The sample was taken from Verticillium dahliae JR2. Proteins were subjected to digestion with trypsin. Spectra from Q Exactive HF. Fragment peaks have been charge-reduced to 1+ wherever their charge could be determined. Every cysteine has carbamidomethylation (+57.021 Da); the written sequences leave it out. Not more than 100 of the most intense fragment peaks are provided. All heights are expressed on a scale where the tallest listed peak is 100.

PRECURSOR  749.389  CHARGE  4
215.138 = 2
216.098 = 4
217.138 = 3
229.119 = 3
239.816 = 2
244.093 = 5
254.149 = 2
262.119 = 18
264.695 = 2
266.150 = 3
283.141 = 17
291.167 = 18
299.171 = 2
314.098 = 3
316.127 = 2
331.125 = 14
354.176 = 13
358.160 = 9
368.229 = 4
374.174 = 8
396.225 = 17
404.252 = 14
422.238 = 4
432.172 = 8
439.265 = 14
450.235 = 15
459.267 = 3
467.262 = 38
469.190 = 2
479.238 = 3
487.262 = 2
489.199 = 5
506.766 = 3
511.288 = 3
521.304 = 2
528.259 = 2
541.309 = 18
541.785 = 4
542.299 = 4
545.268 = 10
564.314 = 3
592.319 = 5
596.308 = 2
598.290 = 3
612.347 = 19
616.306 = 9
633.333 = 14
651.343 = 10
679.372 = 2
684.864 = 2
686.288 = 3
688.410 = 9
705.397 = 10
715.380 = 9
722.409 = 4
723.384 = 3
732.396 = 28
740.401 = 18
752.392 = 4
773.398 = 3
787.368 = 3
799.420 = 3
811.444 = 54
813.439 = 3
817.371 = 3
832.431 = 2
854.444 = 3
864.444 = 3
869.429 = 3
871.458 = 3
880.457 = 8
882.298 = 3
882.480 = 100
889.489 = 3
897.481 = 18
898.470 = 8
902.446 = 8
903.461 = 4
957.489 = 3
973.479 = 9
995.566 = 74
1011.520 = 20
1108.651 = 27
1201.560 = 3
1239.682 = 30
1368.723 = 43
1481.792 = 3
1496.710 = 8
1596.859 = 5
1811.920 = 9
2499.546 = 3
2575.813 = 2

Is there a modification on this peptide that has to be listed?
Nope.

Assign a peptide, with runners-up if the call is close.
* APANLPSVFNATSQDIEMLLAAQAHIGSK [0.98]

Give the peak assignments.
mz,ion
216.098,int SQ
229.119,int DI
244.093,int QD
262.119,int FN
283.141,int PAN
291.167,y_3
299.171,int ANL
331.125,int SQD
354.176,b_4
358.160,int DIE
374.174,int IEM
396.225,int PANL
404.252,y_4
432.172,int TSQD
439.265,a_5
450.235,b_5-NH3
467.262,b_5
487.262,int IEML
489.199,int DIEM
541.309,y_5
545.268,int PSVFN
564.314,b_6
612.347,y_6
616.306,int PSVFNA
633.333,b_7-H2O
651.343,b_7
684.864,y_13++
722.409,y_7-H2O
723.384,y_7-NH3
732.396,b_8-H2O
740.401,y_7
811.444,y_8
854.444,y_16-NH3++
880.457,b_9-NH3
882.480,y_9
897.481,b_9
995.566,y_10
1011.520,b_10
1108.651,y_11
1239.682,y_12
1368.723,y_13
1481.792,y_14
1496.710,b_15-NH3
1596.859,y_15
1811.920,y_17

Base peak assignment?
m/z 882.480 is due to y_9, that is, the last 9 residues (AAQAHIGSK), charge 1+.